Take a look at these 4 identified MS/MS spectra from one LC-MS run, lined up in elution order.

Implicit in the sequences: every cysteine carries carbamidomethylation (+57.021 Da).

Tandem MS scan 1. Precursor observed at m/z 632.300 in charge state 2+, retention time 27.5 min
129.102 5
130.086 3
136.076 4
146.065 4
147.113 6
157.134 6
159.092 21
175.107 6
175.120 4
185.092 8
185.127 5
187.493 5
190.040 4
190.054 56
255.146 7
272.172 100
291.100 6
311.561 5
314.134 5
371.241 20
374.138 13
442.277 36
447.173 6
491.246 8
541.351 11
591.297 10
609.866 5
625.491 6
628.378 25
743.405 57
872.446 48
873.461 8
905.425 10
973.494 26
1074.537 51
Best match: [Acetyl]-M[Oxidation]TTEDSVAVPR (99%)
Fragment annotation:
y1 175.120
b1 190.054
y2-NH3 255.146
y2 272.172
b2 291.100
y3 371.241
b3-H2O 374.138
y4 442.277
internal TTED 447.173
y5 541.351
y6 628.378
y7 743.405
y8 872.446
y9 973.494
y10 1074.537

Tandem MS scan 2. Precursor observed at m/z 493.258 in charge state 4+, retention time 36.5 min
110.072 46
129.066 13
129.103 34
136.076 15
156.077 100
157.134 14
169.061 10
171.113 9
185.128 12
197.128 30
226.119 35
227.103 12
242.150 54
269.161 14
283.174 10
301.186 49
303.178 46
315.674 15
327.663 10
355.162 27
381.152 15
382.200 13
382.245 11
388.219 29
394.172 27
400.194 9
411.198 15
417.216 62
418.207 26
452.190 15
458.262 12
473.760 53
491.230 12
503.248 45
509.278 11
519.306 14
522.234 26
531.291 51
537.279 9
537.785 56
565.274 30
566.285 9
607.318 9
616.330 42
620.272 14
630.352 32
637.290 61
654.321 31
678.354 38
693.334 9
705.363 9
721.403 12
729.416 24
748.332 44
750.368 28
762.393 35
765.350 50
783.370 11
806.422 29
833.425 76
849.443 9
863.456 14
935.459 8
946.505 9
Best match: EGNKPEQIGALADQHIIH (99%)
Fragment annotation:
Imm-H 110.072
y1 156.077
b2-H2O 169.061
internal IGA 242.150
y2 269.161
y5-NH3^2+ 315.674
internal PEQ 355.162
internal DQH 381.152
y3 382.245
b4-H2O 411.198
y7^2+ 417.216
internal ADQH 452.190
y8^2+ 473.760
y9^2+ 509.278
y4 519.306
y10^2+ 537.785
b6-H2O 637.290
y6 762.393
b7-H2O 765.350
b7 783.370
y7 833.425
b9-H2O 935.459
y8 946.505

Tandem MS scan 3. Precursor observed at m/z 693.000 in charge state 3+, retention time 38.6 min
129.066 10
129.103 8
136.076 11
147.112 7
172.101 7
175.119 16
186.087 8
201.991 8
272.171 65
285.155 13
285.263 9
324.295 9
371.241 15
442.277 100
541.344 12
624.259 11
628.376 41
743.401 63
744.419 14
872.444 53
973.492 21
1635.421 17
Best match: GAGSDGQLGLM[Oxidation]TTEDSVAVPR (99%)
Fragment annotation:
b2 129.066
y1 175.119
b3 186.087
y2 272.171
y3 371.241
y4 442.277
y5 541.344
y6 628.376
y7 743.401
y8 872.444
y9 973.492

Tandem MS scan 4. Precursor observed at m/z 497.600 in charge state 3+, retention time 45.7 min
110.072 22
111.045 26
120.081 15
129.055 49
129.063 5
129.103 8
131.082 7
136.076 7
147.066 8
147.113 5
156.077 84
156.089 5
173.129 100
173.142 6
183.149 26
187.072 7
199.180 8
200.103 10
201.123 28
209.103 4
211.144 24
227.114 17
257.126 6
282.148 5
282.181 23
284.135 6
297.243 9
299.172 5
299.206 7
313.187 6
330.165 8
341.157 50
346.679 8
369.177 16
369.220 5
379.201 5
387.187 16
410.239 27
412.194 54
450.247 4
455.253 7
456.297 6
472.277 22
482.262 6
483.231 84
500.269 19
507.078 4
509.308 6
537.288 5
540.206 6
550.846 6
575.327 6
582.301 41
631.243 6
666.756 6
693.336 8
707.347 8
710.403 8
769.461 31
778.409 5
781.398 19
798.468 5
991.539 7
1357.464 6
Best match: SLEGIPLAQVAAGGAH (90%)
Fragment annotation:
Imm-H 110.072
y1 156.077
a2 173.129
internal IP-CO 183.149
internal EG 187.072
internal AQ 200.103
b2 201.123
y2-H2O 209.103
internal IP 211.144
y2 227.114
internal AAGG 257.126
internal PLA 282.181
y3 284.135
internal AQV 299.172
internal LAQ 313.187
b3 330.165
y4 341.157
b4-H2O 369.177
b4 387.187
internal PLAQ 410.239
y5 412.194
a5 472.277
b5-H2O 482.262
y6 483.231
b5 500.269
internal PLAQV 509.308
y7 582.301
y8-NH3 693.336
b7 710.403
y9 781.398
y11 991.539

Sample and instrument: Sample from Homo sapiens. Fragmentation technique: HCD.